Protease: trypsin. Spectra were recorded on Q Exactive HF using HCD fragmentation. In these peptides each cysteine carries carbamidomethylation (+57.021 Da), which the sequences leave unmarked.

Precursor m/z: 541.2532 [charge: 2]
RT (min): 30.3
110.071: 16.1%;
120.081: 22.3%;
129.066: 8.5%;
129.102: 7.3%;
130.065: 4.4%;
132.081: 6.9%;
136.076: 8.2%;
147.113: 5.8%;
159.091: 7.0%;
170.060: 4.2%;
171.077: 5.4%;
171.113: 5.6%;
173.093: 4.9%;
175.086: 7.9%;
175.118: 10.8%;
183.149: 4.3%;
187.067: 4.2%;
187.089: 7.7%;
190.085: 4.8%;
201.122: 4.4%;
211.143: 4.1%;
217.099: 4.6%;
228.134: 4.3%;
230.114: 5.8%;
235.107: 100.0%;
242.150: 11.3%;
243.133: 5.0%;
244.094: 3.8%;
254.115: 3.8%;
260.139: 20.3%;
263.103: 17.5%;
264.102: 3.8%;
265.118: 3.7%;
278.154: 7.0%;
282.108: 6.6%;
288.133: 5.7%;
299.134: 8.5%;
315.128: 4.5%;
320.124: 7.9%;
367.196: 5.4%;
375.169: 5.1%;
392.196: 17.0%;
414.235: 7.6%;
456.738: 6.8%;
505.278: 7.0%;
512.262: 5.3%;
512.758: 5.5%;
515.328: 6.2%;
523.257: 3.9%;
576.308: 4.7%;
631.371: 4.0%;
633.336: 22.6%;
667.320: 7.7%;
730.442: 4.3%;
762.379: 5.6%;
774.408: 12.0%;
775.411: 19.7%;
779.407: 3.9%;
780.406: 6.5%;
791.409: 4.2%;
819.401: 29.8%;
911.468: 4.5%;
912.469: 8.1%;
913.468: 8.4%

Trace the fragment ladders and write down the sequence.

The precursor ion at m/z 541.2532 carries charge 2+, so its neutral mass is 1080.492 Da.

Start at 19.018 (water plus a proton) and follow the y series from the C-terminus:
y1 147.113: +128.095 = K
y2 278.154: +131.041 = M
y3 392.196: +114.042 = N
y4 505.278: +113.082 = L/I
y(n) 633.336: +128.058 = perhaps Q, or A + G (order unknown)
y(n) 762.379: +129.043 = E
y(n) 819.401: +57.022 = G
Subtracting the last y ion from MH+: 262.10 = perhaps D + F, or M + M (order unknown)

Series: b; read from: N-terminus; start: a proton (1.007):
b2 263.103: +262.096 = perhaps D + F, or M + M (order unknown)
b3 320.124: +57.021 = G

These singly charged ions give only part of the sequence: [262.096]GE[128.058]LNMK. Read L as L or I.

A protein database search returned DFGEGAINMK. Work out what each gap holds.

Gap 262.096 -> DF (262.095)
Gap 128.058 -> GA (128.059)
Peptide mass: 1080.491 Da (calculated).

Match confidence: 99%
Ion assignments: {"imm. F": 120.081, "int GA": 129.066, "y1-H2O": 129.102, "y1": 147.113, "int IN": 228.134, "a2": 235.107, "int GAI": 242.150, "int GEG": 244.094, "b2": 263.103, "y2": 278.154, "int GEGA": 315.128, "b3": 320.124, "y3-NH3": 375.169, "y3": 392.196, "y4": 505.278, "y6": 633.336, "y7": 762.379, "y8": 819.401}